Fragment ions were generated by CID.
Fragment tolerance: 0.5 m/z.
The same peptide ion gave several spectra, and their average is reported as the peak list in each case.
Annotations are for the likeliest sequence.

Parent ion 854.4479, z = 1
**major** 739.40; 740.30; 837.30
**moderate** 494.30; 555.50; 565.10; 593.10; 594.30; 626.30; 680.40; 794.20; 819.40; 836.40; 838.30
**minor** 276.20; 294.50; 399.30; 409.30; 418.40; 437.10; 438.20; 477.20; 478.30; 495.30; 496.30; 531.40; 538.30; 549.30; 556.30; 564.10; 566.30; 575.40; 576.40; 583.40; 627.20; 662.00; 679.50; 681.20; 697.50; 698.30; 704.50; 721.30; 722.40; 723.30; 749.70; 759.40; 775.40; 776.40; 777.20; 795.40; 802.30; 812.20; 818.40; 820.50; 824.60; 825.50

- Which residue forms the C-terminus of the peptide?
  Arginine (R)

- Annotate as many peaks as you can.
  - 739.40: y7
- 593.10: b6
- 836.40: parent-18
- 837.30: parent-17
- 740.30: y7 M+1

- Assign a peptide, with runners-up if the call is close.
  {"DIAHGVSR": "99%"}

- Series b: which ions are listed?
  b6.

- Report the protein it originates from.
  Glutamate 5-kinase (proB, P0A7B5), residues 322 to 329.